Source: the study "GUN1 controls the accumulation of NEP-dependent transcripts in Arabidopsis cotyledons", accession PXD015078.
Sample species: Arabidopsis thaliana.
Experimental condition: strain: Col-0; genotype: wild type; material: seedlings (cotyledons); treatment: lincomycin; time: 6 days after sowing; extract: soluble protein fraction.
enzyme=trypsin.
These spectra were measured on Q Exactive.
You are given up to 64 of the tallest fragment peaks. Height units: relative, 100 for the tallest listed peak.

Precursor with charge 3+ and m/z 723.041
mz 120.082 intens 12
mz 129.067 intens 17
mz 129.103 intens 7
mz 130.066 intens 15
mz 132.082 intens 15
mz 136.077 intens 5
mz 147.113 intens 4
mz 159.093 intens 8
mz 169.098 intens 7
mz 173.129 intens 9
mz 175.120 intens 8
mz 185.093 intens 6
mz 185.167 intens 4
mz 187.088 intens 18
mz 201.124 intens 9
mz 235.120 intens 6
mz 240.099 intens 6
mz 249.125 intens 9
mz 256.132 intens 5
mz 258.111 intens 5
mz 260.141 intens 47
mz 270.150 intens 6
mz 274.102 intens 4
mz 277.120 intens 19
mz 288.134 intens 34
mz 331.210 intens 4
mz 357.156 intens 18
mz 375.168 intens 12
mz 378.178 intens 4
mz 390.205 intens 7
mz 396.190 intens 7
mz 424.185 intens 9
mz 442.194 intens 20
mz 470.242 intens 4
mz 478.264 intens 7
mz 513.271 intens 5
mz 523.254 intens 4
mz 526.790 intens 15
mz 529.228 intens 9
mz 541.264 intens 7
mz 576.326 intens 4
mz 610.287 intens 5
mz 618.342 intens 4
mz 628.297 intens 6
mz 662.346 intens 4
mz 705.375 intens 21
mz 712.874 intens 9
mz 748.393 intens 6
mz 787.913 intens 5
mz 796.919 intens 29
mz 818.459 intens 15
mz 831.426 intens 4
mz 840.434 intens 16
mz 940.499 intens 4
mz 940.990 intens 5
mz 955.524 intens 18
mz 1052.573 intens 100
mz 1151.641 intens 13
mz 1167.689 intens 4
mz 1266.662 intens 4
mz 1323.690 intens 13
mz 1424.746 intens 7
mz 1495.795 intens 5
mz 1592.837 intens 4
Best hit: TWSISPATGDVPHLSC[+71.0371]LGVR
How sure: favoured
Peak assignments: immonium W at 159.09, int(PA) at 169.10, int(SI-CO) at 173.13, y1 at 175.12, int(SP) at 185.09, int(SI) at 201.12, int(PH) at 235.12, int(SPA) at 256.13, a2 at 260.14, b2 at 288.13, y3 at 331.21, b3-H2O at 357.16, b3 at 375.17, int(PATGD) at 442.19, b4-H2O at 470.24, y8^2 at 478.26, y9^2 at 526.79, int(PATGDV) at 541.26, y10^2 at 576.33, y5 at 618.34, y12^2 at 662.35, y6 at 705.38, y13^2 at 712.87, y14^2 at 748.39, y15-H2O^2 at 787.91, y15^2 at 796.92, y7 at 818.46, y16-H2O^2 at 831.43, y16^2 at 840.43, y18^2 at 940.50, y8 at 955.52, y9 at 1052.57, y10 at 1151.64, y11 at 1266.66, y12 at 1323.69, y13 at 1424.75, y15 at 1592.84